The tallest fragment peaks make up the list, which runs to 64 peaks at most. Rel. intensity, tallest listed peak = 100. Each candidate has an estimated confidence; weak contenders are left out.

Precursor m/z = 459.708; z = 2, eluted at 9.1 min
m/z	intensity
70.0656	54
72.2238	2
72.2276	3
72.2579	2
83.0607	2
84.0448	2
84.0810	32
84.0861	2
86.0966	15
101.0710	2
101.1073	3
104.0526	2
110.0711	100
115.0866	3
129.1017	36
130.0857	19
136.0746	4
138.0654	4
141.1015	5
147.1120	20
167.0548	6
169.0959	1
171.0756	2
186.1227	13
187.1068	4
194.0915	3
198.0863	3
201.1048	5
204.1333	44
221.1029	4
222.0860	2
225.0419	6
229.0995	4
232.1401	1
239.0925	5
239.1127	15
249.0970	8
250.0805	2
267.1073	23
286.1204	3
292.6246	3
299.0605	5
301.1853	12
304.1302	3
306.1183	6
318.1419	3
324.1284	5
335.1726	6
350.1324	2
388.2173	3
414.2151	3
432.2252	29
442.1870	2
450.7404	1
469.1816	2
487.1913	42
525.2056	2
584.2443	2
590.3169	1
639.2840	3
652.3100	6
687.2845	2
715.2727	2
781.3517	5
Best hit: HEGYPMGK
Confidence: 0.99
Monoisotopic mass: 917.4065 Da
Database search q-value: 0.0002
Order not shown by the fragments: none
Assigned peaks: y1 at 147.1120, y2 at 204.1333, y3 at 335.1726, y4 at 432.2252, y6 at 652.3100, y7 at 781.3517, b2 at 267.1073, b3 at 324.1284, b4 at 487.1913, b5 at 584.2443, b5(2+) at 292.6246, y1-18 at 129.1017, y1-17 at 130.0857, y2-18 at 186.1227, y2-17 at 187.1068, y4-18 at 414.2151, b2-18 at 249.0970, b3-18 at 306.1183, b4-18 at 469.1816, a2 at 239.1127, internal-PM-28 at 201.1048, internal-PM at 229.0995, internal-PMG at 286.1204, internal-GYP at 318.1419, internal-EGY at 350.1324, Imm-P at 70.0656, Imm-E-18 at 84.0448, Imm-K-17 at 84.0810, Imm-K at 101.1073, Imm-M at 104.0526, Imm-H at 110.0711, Imm-Y at 136.0746

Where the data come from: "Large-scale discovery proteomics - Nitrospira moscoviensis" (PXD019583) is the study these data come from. The sample originates from Nitrospira moscoviensis. Sample conditions: run type: fraction series; strain: M-1; genome: NZ_CP011801.1; material: cells; medium: NOB mineral salts medium with nitrite; setting: membrane bioreactor, steady state; extract: soluble protein fraction, high pH reversed-phase fractionated; fraction: high pH fraction 2. Proteolysis: trypsin. Analysis was carried out on Q Exactive.